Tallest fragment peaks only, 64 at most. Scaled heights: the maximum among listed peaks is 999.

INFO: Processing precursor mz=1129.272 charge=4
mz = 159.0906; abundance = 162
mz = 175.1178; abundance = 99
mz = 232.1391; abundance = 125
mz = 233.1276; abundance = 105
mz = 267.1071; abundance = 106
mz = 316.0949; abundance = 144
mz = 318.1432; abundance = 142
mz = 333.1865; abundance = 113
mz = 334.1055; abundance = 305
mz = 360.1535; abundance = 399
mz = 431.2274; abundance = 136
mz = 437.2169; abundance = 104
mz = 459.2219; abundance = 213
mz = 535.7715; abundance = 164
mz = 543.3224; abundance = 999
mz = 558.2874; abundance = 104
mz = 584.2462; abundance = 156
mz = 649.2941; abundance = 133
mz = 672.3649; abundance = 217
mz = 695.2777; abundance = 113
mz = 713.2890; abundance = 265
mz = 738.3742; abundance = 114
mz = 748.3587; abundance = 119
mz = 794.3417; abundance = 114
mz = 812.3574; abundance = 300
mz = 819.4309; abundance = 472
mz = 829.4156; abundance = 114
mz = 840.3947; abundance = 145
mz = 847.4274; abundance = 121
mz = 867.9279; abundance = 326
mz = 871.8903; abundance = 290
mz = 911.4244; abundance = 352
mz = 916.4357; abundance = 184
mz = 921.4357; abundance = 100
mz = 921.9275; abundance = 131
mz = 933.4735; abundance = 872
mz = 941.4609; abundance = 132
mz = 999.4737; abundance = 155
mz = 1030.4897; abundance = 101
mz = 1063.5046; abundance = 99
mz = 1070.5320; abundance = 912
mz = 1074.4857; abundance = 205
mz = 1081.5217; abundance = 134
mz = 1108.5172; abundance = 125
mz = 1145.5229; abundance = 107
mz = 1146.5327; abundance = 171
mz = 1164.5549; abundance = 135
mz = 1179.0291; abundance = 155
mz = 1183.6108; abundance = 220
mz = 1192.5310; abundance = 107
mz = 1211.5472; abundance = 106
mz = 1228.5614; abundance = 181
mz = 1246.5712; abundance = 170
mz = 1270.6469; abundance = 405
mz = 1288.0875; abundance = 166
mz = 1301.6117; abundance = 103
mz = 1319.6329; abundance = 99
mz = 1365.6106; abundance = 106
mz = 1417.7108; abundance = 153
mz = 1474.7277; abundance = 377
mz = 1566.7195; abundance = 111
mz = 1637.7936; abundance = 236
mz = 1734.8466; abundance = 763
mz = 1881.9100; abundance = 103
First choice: EGM(ox)IHEVVYATHPFDVVGWDGYNFPYGFSIHNFEPITGR
Posterior probability: 0.99
Formula: C211H289N51O59S | Theoretical neutral mass: 4513.0902 Da | Matched intensity: 83% | Backbone bonds with an ion: 26 of 38 | Protein: Homogentisate 1,2-dioxygenase (Fjoh_0728, A5FM05) | Neutral mass: 4513.059 Da
Marked peaks: 159.09: imm. W, 175.12: y1, 232.14: y2, 267.11: HE internal, 316.09: b3-H2O, 318.14: PYG internal, 333.19: y3, 334.11: b3, 360.15: PFD internal, 459.22: PFDV internal, 535.77: y9++, 543.32: y5, 558.29: PFDVV internal, 584.25: b5, 649.29: b6-CH4SO, 672.36: y6, 695.28: b6-H2O, 713.29: b6, 748.36: b7-CH4SO, 794.34: b7-H2O, 812.36: b7, 819.43: y7, 847.43: b8-CH4SO, 867.93: y15++, 871.89: b15++, 911.42: b8, 933.47: y8, 941.46: y16++, 999.47: b18++, 1070.53: y9, 1074.49: b9, 1081.52: b10-CH4SO, 1108.52: y19++, 1145.52: b10, 1183.61: y10, 1228.56: b11-H2O, 1246.57: b11, 1270.65: y11, 1319.63: b12-CH4SO, 1365.61: b12-H2O, 1417.71: y12, 1474.73: y13, 1637.79: y14, 1734.85: y15, 1881.91: y16

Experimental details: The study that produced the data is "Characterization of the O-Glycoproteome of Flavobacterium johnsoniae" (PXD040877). Organism(s): Flavobacterium johnsoniae UW101. Conditions of this sample: strain: UW101; material: soluble fraction; extract: SDS-PAGE gel bands, trypsin digest. Protease used: trypsin. The experiment used Orbitrap Fusion Lumos as its mass spectrometer.